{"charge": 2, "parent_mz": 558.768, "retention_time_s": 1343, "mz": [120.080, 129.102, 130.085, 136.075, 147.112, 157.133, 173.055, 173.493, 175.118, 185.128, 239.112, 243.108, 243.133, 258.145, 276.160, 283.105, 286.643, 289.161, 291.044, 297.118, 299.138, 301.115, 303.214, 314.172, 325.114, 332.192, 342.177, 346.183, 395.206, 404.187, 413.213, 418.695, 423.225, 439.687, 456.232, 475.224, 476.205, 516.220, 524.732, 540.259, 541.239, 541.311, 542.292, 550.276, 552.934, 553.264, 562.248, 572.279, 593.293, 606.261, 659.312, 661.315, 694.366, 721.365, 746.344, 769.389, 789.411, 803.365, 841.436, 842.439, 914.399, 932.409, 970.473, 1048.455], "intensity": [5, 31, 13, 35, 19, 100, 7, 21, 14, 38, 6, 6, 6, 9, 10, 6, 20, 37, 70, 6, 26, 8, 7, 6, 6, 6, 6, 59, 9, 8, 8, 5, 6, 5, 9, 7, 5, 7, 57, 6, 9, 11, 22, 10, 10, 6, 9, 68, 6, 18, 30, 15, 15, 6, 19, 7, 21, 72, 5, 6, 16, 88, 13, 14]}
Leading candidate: AIEGSSPADNR, 99%
Mods: none
Molecular formula: C44H73N15O19
Theoretical neutral mass: 1115.5207 Da
Backbone bonds with an ion: 9 of 10
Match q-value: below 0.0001
Protein's organism: Mus musculus
Labelled peaks: 157.13: a2, 175.12: y1, 185.13: b2, 243.13: int(IE), 286.64: y5(2+), 289.16: y2, 301.12: int(ADN), 314.17: b3, 404.19: y3, 475.22: y4, 572.28: y5, 659.31: y6, 746.34: y7, 803.37: y8, 914.40: y9-H2O, 932.41: y9

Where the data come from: The sample was obtained from Mus musculus. Proteolysis was carried out with trypsin. Instrument: Orbitrap Fusion Lumos, HCD.